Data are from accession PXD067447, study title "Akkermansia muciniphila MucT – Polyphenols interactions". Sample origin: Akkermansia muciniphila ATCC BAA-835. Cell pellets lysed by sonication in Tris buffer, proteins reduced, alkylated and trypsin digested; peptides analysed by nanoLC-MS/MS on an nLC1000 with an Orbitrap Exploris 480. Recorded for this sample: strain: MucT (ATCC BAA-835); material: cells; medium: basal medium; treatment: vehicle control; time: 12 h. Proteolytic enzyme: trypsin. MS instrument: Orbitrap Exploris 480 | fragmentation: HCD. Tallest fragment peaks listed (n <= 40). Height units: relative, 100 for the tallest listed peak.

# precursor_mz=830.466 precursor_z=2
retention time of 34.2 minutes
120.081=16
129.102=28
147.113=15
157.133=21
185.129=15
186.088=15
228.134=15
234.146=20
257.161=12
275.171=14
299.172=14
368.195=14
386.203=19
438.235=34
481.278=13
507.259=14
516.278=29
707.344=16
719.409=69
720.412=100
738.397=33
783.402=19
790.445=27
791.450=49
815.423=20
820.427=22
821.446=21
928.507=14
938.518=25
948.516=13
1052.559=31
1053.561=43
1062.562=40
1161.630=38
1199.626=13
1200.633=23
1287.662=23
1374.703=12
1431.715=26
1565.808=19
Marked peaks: y1 +K = 147.113, y2 +S = 234.146, y5 +CGL = 507.259, y7 +AE = 707.344, y8 +L = 820.427, y9 +K = 948.516, y10 +N = 1062.562, y11 +V = 1161.630, y14++ +NSL = 738.397, b2 +AI = 185.129, b3 +N = 299.172, b4 +S = 386.203, y1-H2O = 129.102, b4-H2O = 368.195, b5-H2O = 481.278, a2 = 157.133, precursor-H2O++ = 821.446
Match: AINSLVNKLAECGLSK, probable, 90%
Chemical formula: C71H126N20O23S
Calculated mass: 1658.9025 Da
Intensity explained: 35%
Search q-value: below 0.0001
Neutral mass: 1658.917 Da
Probable co-eluting peptide: GAVGSSFNFAPALYQK (2+, m/z 828.92): b3 = 228.134, y2 = 275.171, y3 = 438.235, y6 = 719.409, y7 = 790.445